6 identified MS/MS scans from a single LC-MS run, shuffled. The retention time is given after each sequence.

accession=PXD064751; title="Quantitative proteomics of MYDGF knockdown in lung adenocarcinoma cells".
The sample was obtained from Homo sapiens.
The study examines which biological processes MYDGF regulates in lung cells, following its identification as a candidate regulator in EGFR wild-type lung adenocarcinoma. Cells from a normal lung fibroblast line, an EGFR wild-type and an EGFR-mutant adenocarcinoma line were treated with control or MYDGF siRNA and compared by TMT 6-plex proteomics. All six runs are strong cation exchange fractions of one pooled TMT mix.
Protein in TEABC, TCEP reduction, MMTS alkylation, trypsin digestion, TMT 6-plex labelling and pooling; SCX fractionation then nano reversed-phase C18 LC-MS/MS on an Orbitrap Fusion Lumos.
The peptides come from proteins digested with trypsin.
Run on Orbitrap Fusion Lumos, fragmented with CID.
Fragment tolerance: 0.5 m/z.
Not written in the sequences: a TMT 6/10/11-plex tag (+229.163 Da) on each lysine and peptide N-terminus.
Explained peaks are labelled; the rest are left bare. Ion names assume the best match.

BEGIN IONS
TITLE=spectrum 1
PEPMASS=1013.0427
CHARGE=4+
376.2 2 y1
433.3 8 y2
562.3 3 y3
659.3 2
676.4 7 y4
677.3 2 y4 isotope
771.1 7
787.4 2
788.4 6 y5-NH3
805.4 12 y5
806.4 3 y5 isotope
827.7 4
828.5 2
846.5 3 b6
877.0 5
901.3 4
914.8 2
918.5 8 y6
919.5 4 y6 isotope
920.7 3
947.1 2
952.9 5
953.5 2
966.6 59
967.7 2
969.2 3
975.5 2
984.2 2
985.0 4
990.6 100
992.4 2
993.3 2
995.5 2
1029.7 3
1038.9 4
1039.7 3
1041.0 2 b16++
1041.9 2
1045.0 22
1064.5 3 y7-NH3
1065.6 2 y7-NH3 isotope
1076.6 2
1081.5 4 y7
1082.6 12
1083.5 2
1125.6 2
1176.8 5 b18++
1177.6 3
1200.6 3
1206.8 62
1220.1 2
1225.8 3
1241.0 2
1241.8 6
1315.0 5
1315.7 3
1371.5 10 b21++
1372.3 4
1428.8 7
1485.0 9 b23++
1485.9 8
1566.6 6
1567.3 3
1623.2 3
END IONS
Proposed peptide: TSTVDLPIENQLLWQIDREM[Oxidation]LNLYIENEGK
Probability correct: 99%
RT (min): 46.9

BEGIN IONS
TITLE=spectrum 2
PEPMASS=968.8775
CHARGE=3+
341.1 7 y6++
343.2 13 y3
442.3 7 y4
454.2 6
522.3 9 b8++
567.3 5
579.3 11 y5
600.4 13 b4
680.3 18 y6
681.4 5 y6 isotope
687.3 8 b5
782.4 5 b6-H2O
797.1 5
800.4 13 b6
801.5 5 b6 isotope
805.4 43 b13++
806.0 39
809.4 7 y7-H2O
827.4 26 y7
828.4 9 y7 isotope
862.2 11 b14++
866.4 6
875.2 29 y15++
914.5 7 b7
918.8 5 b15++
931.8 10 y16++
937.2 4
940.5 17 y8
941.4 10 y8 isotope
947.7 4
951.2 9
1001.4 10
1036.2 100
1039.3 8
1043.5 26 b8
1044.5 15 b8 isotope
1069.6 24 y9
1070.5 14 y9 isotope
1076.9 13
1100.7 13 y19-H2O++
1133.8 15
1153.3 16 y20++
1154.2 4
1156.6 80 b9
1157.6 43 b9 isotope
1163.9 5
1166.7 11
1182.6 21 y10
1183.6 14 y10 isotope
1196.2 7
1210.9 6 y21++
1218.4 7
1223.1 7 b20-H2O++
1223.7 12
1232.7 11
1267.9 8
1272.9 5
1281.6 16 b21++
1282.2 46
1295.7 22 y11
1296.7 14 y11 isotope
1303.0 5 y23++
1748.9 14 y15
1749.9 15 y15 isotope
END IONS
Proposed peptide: AALDSINELPENILLELFTHVPAR
Probability correct: 99%
RT (min): 52.2

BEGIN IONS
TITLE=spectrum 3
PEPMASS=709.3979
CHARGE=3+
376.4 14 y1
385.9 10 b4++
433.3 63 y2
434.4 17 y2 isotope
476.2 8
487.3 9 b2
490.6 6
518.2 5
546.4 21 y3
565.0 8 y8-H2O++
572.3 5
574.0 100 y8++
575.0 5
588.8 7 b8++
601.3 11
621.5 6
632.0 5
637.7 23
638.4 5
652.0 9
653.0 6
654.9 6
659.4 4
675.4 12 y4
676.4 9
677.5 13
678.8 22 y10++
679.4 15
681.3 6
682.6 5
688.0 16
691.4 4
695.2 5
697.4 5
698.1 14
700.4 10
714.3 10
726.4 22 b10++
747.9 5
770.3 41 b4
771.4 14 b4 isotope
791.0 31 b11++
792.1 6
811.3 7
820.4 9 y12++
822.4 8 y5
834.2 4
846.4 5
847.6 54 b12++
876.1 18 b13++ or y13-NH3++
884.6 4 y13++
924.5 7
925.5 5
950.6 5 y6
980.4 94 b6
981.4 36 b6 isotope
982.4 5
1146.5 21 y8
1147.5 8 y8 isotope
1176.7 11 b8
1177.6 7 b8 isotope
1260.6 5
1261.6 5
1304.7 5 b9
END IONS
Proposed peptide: EQPWPLPVQM[Oxidation]ELGK
Probability correct: 99%
RT (min): 40.0

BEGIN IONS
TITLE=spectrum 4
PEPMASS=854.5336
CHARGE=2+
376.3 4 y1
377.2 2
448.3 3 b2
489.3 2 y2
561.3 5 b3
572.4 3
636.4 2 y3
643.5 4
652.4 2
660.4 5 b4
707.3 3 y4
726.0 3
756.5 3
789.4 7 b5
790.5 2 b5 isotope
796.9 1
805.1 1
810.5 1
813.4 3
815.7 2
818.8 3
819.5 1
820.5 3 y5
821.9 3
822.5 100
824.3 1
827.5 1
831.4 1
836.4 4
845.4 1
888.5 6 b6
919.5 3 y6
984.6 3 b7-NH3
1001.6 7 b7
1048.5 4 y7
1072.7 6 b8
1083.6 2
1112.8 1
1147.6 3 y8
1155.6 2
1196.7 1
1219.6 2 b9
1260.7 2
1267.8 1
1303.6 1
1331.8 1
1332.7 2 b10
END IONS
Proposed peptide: FALVEVIAM[Oxidation]IK
Probability correct: 99%
RT (min): 49.2

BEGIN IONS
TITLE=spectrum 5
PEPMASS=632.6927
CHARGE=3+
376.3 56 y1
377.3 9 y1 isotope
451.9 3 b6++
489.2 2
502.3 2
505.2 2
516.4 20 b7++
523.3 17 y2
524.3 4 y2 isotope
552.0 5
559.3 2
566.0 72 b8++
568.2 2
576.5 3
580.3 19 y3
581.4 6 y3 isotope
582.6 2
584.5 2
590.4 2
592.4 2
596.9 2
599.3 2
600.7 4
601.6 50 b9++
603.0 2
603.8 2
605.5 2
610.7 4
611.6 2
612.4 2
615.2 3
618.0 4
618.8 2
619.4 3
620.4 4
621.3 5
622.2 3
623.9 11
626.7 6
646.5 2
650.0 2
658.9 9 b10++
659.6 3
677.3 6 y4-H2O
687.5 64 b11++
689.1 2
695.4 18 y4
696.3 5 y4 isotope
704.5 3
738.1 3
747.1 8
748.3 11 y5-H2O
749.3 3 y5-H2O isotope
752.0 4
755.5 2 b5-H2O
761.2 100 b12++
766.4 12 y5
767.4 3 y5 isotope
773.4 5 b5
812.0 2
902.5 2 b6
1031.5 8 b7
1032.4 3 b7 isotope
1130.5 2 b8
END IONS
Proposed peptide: IIGIM[Oxidation]EEVADGFK
Probability correct: 99%
RT (min): 42.2

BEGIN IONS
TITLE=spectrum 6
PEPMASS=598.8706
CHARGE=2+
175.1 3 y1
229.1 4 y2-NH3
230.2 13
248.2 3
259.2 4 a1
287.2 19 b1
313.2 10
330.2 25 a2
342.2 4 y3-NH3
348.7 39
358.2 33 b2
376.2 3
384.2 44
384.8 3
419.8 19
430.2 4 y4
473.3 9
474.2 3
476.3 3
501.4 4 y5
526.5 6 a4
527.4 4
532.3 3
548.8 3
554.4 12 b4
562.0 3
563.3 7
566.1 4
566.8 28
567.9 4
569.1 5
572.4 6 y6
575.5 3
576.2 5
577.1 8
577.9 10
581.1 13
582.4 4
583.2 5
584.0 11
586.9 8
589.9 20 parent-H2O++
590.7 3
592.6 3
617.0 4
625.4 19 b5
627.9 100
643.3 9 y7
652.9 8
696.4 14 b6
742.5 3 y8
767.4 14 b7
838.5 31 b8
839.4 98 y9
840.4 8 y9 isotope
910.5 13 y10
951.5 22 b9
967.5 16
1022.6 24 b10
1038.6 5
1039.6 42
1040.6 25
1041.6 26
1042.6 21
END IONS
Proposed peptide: GAPVAAAALAR
Probability correct: 99%
RT (min): 21.2